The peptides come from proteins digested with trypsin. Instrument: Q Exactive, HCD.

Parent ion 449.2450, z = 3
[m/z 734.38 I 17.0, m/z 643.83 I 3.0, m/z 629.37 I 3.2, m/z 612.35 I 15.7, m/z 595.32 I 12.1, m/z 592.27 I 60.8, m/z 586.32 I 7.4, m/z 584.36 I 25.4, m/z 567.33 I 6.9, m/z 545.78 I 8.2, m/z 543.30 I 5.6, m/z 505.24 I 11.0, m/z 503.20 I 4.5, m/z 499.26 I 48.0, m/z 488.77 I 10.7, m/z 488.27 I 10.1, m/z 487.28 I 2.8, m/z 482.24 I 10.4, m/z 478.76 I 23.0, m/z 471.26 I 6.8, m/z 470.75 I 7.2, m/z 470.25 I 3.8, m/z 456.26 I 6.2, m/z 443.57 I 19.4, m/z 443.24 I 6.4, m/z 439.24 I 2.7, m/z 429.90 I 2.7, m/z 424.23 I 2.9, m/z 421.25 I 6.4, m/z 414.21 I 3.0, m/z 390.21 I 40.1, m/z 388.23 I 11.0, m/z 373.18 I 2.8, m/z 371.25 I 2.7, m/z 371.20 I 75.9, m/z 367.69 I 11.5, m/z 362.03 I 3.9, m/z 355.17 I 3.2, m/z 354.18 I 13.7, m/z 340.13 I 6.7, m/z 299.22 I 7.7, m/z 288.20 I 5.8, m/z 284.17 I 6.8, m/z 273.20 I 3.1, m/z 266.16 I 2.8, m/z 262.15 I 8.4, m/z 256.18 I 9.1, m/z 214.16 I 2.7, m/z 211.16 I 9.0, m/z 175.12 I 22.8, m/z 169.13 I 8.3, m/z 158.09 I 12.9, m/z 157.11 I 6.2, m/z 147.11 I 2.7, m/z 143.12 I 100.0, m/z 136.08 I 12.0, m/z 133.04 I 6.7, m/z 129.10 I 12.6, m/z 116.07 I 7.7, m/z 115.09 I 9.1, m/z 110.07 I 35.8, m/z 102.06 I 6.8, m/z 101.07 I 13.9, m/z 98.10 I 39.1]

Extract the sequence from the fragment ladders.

The precursor ion at m/z 449.2450 carries charge 3+, so its neutral mass is 1344.713 Da.

Starting from water plus a proton (19.018), the y series reads from the C-terminus:
y1 175.12: +156.10 = R
y2 262.15: +87.03 = S
y3 390.21: +128.06 = Q
y4 505.24: +115.03 = D
y5 592.27: +87.03 = S
y6 734.38: +142.11 = K(+14.02)
Between the last y ion and the whole peptide (MH+): 611.34 = unidentified residues

The b ions, taken from the N-terminus, build up from a proton (1.007):
b2 256.18: +255.17 = a mass that would fit R + V
b3 371.20: +115.02 = D
b4 499.26: +128.06 = Q
b5 612.35: +113.09 = L/I

The steps fix {255.17}DQLK[+14.0157]SDQSR, where a mass stands for residues that they leave open. I and L are not distinguished.

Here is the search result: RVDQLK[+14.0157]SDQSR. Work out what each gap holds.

Gap 255.17 -> RV (255.170)
Total: 1344.711 Da calculated, 1344.713 Da from the precursor.

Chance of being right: 90%
Fragment ions: 101.07 = imm Q, 157.11 = y1-H2O, 158.09 = y1-NH3, 175.12 = y1, 256.18 = b2, 262.15 = y2, 354.18 = b3-NH3, 367.69 = y6 2+, 371.20 = b3, 373.18 = y3-NH3, 390.21 = y3, 421.25 = b7 2+, 424.23 = y7 2+, 443.24 = parent-H2O 3+, 443.57 = parent-NH3 3+, 470.25 = b8-NH3 2+, 478.76 = b8 2+, 482.24 = b4-NH3, 488.27 = y8 2+, 488.77 = y8 2+ 13C, 499.26 = b4, 505.24 = y4, 545.78 = y9 2+, 584.36 = a5, 586.32 = b10 2+, 592.27 = y5, 595.32 = y10 2+, 612.35 = b5, 734.38 = y6